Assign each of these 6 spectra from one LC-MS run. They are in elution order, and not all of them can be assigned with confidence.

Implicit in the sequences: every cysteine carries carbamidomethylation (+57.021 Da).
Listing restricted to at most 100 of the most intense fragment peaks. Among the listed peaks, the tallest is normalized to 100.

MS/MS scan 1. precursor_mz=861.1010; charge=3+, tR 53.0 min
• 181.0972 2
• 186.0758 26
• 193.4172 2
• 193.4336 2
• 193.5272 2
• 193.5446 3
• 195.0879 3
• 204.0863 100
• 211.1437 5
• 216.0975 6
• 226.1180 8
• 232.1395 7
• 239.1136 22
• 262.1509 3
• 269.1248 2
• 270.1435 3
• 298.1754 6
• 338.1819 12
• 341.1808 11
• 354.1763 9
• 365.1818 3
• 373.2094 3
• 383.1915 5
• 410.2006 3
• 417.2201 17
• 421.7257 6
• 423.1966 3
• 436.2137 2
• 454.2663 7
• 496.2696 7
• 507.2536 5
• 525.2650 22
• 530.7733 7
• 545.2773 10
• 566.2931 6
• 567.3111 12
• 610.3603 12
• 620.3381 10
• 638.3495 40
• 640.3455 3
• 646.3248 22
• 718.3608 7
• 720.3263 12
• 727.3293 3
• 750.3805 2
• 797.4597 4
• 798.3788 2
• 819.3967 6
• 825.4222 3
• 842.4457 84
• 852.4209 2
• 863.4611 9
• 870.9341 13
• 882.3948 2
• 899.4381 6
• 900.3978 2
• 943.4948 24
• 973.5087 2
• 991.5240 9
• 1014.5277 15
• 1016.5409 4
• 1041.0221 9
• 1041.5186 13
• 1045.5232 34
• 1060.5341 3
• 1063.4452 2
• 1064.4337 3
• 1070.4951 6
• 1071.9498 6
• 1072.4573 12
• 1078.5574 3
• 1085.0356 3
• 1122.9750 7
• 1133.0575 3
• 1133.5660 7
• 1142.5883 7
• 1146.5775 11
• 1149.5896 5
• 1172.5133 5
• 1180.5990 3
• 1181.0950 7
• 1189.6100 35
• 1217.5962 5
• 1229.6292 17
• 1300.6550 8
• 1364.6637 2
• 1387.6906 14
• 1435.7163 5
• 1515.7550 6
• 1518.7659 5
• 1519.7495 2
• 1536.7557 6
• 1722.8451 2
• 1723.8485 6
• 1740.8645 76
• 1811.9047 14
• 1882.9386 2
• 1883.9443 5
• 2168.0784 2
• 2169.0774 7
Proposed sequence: AEPLNKTTHSSSTSWFRKPM[+15.9949]TR with an M+3 precursor
Conf.: 40%
Annotated peaks: 1189.6100 = y20++ | 525.2650 = b5+ | 1181.0950 = y20-NH3++ | 2169.0774 = y18+ M+1 | 1723.8485 = y14+ | 507.2536 = b5-H2O+ | 1180.5990 = y20-H2O++ | 423.1966 = y3+ | 270.1435 = a3+ | 1078.5574 = b19++ | 2168.0784 = y18+ | 750.3805 = y12++

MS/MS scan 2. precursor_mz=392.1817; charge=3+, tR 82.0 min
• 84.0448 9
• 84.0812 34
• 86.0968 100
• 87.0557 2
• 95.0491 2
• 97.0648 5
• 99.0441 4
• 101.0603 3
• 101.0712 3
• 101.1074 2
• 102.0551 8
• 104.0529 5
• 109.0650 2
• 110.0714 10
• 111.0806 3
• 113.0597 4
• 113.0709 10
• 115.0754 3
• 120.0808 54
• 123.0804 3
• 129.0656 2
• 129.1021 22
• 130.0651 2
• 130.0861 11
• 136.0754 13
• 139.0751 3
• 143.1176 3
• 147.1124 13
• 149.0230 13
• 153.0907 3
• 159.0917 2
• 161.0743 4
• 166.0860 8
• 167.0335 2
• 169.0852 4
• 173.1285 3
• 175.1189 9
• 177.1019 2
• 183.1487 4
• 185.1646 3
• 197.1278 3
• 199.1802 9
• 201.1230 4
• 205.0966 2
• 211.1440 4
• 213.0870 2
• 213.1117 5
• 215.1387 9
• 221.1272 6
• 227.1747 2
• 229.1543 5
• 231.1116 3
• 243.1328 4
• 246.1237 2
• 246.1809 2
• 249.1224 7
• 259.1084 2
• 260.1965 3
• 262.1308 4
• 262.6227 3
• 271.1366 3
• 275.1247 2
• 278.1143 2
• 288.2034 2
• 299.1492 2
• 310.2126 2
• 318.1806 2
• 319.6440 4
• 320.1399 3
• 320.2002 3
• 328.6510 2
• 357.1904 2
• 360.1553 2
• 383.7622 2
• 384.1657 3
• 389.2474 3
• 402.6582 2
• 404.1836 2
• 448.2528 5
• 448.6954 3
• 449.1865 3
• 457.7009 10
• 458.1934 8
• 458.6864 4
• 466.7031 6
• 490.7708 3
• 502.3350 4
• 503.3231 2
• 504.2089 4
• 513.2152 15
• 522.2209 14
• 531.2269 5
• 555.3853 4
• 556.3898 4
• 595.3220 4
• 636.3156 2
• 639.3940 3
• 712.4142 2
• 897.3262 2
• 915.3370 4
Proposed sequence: LEFEDGSVLK and a calcium ion in place of two protons (+37.947 Da), position not fixed by the fragments
Conf.: 90%
Taxon: Mus musculus
Annotated peaks: 86.0968 = Imm-L/I | 120.0808 = Imm-F | 84.0812 = Imm-K-NH3 | 129.1021 = y1-H2O+ | 522.2209 = y9-H2O++ | 147.1124 = y1+ | 130.0861 = y1-NH3+ | 457.7009 = y8-H2O++ | 215.1387 = a2+ | 84.0448 = Imm-E-H2O | 458.1934 = y8-NH3++ | 102.0551 = Imm-E | 466.7031 = y8++ | 531.2269 = y9++ | 319.6440 = y6-H2O++ | 915.3370 = b8+ | 243.1328 = b2+ | 260.1965 = y2+ | 384.1657 = y7-H2O++ | 320.1399 = y6-NH3++ | 101.1074 = Imm-K | 328.6510 = y6++ | 897.3262 = b8-H2O+ | 503.3231 = y5+

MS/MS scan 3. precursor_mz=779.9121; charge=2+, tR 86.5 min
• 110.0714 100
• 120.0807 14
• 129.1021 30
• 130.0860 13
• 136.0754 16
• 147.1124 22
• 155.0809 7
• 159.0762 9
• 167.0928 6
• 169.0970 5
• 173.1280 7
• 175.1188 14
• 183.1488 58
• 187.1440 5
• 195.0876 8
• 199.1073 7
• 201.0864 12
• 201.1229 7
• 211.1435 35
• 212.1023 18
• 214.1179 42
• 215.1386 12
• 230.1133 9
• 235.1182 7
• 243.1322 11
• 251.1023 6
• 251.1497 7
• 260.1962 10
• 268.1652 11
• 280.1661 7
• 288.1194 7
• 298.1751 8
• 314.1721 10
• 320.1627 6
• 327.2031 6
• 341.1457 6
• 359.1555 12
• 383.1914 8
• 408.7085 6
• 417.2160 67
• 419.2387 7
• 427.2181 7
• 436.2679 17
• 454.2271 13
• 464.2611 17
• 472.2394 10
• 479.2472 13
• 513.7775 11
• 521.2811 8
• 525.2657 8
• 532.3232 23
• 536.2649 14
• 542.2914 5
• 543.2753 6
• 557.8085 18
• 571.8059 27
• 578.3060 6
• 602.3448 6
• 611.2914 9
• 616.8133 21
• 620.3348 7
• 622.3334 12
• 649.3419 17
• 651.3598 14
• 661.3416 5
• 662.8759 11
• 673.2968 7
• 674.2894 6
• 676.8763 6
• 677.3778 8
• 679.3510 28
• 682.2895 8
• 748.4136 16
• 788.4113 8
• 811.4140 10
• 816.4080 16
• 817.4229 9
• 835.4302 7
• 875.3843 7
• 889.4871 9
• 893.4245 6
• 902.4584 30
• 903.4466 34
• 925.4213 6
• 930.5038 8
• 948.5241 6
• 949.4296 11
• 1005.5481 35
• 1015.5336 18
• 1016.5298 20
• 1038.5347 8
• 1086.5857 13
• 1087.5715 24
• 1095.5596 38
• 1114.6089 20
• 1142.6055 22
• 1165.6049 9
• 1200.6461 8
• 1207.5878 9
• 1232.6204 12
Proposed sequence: VNIHGGAVSLGHPIGM
Conf.: 99%
Precursor error: +0.7 ppm | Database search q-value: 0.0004 | Taxon: Mus musculus | Order taken from the database: V1-N2, G15-M16
Annotated peaks: 110.0714 = Imm-H | 417.2160 = y4+ | 214.1179 = b2+ | 1095.5596 = y12+ | 1005.5481 = b11+ | 571.8059 = b12++ | 1142.6055 = b12+ | 616.8133 = y13++ | 1114.6089 = a12+ | 649.3419 = b7+ | 464.2611 = b4+ | 436.2679 = a4+ | 748.4136 = b8+ | 1232.6204 = y13+ | 268.1652 = internal-PIG | 811.4140 = y8+ | 817.4229 = b9-H2O+ | 611.2914 = y6+ | 521.2811 = b5+ | 930.5038 = b10-H2O+ | 1038.5347 = y11+ | 677.3778 = b14++ M+1 | 620.3348 = b13++ | 835.4302 = b9+ | 948.5241 = b10+ | 676.8763 = b14++ | 327.2031 = b3+ | 320.1627 = y3+ | 578.3060 = b6+

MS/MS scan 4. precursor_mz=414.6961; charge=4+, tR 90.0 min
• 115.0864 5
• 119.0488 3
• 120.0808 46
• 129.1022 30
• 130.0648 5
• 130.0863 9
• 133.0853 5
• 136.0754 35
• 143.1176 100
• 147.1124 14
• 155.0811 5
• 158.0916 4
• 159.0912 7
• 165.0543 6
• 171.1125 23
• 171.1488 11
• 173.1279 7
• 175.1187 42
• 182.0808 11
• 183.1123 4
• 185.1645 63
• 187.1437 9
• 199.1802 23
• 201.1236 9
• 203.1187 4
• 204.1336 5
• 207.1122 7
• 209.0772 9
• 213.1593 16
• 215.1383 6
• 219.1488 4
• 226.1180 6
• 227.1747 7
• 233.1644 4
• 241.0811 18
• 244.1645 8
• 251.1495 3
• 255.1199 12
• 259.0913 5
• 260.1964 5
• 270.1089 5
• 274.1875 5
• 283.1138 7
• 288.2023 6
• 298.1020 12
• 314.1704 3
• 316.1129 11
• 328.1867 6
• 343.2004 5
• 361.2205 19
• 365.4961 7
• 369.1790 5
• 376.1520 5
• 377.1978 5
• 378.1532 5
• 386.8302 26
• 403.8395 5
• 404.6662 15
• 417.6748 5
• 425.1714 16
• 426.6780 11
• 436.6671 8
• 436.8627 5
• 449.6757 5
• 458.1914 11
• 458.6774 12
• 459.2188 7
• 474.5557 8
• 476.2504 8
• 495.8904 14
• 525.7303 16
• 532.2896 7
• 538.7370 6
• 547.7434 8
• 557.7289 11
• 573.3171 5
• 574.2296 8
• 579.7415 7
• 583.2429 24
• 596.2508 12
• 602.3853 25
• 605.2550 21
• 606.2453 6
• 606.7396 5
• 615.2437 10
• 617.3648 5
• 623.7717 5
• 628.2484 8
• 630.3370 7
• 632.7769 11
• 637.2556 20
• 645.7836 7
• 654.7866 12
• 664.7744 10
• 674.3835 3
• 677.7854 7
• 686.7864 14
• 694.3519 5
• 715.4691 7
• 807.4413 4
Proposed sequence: AVLVDLEPGTM[+15.9949]DSVR plus a calcium ion in place of two protons (+37.947 Da), site not determined
Conf.: 90%
Annotated peaks: 143.1176 = a2+ | 175.1187 = y1+ | 171.1125 = b2+ | 605.2550 = y11-CH4SO++ | 637.2556 = y11++ | 361.2205 = y3+ | 686.7864 = y12++ | 458.6774 = y8++ | 654.7866 = y12-CH4SO++ | 426.6780 = y8-CH4SO++ | 547.7434 = y10-CH4SO++ | 628.2484 = y11-H2O++ | 677.7854 = y12-H2O++ | 579.7415 = y10++ | 328.1867 = internal-LVD | 274.1875 = y2+ | 449.6757 = y8-H2O++ | 158.0916 = y1-NH3+

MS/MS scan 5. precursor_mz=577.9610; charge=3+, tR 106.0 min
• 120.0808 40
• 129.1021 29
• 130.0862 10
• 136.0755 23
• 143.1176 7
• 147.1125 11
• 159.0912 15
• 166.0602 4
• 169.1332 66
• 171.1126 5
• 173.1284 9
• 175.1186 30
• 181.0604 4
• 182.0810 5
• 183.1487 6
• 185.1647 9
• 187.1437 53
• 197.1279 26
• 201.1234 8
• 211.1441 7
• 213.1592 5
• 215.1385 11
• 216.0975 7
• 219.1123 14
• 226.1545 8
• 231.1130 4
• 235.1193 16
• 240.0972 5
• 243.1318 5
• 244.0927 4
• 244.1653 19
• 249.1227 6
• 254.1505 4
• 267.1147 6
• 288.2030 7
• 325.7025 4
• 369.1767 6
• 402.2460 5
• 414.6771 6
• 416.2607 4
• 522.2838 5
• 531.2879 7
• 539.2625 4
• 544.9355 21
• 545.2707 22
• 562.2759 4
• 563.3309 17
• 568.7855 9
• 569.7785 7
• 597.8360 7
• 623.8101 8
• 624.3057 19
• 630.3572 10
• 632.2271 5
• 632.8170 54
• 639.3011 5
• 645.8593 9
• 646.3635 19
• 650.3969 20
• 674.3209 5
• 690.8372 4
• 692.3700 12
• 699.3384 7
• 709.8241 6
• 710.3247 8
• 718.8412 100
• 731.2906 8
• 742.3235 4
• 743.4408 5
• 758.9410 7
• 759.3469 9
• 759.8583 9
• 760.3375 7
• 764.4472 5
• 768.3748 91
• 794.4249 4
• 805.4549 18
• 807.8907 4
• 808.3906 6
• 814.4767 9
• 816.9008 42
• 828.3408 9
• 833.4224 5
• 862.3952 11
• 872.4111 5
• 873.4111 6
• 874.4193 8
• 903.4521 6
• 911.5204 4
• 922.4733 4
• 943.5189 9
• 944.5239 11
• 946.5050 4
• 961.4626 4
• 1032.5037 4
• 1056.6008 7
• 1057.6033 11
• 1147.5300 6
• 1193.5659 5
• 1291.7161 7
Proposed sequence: VPVGDQPPDIEFQIR with a sodium ion in place of a proton (+21.982 Da); the site is not settled
Conf.: 90%
Taxon: Mus musculus
Annotated peaks: 718.8412 = y12++ | 768.3748 = y13++ | 169.1332 = a2+ | 632.8170 = y10++ | 816.9008 = y14++ | 120.0808 = Imm-F | 175.1186 = y1+ | 197.1279 = b2+ | 545.2707 = y14+++ M+1 | 544.9355 = y14+++ | 624.3057 = y10-NH3++ | 805.4549 = y6+ | 563.3309 = y4+ | 692.3700 = y5+ | 215.1385 = internal-IE-CO | 759.8583 = y13-NH3++ | 568.7855 = y9++ | 710.3247 = y12-NH3++ | 623.8101 = y10-H2O++ | 216.0975 = internal-DQ-CO | 288.2030 = y2+ | 369.1767 = internal-PVGD | 808.3906 = y14-NH3++ | 243.1318 = internal-IE | 416.2607 = y3+ | 244.0927 = internal-DQ | 807.8907 = y14-H2O++ | 254.1505 = internal-PVG

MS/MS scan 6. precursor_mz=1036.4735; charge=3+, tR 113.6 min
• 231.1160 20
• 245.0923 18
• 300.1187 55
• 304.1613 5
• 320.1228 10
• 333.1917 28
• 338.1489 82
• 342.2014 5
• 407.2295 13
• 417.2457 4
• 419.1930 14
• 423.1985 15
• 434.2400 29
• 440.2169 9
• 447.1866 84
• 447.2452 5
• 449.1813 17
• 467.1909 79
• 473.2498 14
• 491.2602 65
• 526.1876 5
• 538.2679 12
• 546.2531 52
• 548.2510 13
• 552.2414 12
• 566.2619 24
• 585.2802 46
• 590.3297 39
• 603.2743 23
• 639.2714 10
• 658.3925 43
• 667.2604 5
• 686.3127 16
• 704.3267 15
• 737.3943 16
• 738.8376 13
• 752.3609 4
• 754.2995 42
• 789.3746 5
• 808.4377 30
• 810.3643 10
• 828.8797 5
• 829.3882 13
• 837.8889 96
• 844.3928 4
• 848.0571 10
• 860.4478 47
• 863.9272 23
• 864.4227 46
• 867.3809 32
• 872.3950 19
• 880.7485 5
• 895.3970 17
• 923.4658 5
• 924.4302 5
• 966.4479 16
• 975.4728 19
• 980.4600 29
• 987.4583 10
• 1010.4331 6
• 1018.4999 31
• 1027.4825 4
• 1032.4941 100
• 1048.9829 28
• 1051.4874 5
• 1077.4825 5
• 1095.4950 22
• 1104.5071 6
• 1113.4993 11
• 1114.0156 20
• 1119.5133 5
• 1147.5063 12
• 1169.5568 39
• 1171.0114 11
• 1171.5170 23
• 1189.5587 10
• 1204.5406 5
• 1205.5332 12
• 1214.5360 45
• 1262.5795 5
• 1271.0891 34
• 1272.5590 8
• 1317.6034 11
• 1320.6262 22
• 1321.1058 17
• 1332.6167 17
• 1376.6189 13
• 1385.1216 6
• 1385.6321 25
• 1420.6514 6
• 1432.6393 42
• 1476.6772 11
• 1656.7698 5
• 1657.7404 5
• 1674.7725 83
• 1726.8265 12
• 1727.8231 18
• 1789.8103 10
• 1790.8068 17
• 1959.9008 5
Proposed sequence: FWEVISDEQGIDPTGTYHGDSDLQLER
Conf.: 40%
Annotated peaks: 1032.4941 = y9+ | 1674.7725 = b15+ | 860.4478 = y7+ | 585.2802 = y10++ | 658.3925 = y5+ | 1169.5568 = y10+ | 975.4728 = y8+ | 1332.6167 = y11+ | 987.4583 = y18++ | 304.1613 = y2+ | 1051.4874 = y19++ | 1657.7404 = b15-NH3+ | 417.2457 = y3+

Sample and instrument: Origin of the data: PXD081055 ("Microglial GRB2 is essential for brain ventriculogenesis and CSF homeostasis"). Sample: Mus musculus. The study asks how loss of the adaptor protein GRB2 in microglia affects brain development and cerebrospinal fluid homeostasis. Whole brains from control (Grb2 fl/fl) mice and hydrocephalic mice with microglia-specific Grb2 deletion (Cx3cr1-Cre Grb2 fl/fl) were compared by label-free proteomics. Recorded for this sample: material: whole brain; genotype: microglia-specific Grb2 knockout (Cx3cr1-Cre Grb2 fl/fl); health: hydrocephalus. The proteins underwent trypsin digestion. Instrument: Q Exactive Plus (fragmentation by HCD).